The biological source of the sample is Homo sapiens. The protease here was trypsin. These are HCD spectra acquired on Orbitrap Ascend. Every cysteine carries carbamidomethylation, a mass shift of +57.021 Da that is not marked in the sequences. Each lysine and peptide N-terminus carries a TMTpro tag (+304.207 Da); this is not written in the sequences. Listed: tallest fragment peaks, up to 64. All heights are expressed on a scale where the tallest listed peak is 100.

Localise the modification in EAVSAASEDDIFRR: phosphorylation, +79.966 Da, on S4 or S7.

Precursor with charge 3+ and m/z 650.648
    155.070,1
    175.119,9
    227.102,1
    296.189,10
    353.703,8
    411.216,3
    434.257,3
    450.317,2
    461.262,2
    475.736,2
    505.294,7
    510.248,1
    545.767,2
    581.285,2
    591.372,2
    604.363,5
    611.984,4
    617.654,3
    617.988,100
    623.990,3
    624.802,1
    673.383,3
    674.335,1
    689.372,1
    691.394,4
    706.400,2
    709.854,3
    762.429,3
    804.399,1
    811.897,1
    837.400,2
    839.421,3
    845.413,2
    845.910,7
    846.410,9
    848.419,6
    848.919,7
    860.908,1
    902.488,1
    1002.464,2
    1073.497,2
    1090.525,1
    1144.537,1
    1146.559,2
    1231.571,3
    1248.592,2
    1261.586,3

The modification is on S7: EAVSAAS[Phospho]EDDIFRR. The fragment evidence, b4 at 691.394 and b5 at 762.429, agrees with S7 but not with S4.

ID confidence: 99%
Peak identities: y1 (175.119) | y4 (591.372) | y4++ (296.189) | y5 (706.400) | y5++ (353.703) | y6++ (411.216) | y7++ (475.736) | b1 (434.257) | b2 (505.294) | b3 (604.363) | b4 (691.394) | b5 (762.429) | y3-NH3 (461.262) | y5-NH3 (689.372) | y6-NH3 (804.399) | y8-H3PO4++ (510.248) | y9-H3PO4 (1090.525) | y9-H3PO4++ (545.767) | y10-H3PO4++ (581.285) | y11-H3PO4 (1248.592) | y11-H3PO4++ (624.802) | y12-H3PO4++ (674.335) | y13-H3PO4++ (709.854) | b4-H2O (673.383) | b7-H3PO4 (902.488) | b9-H3PO4 (1146.559) | b10-H3PO4 (1261.586) | b13-H3PO4++ (839.421) | precursor-H3PO4+++ (617.988)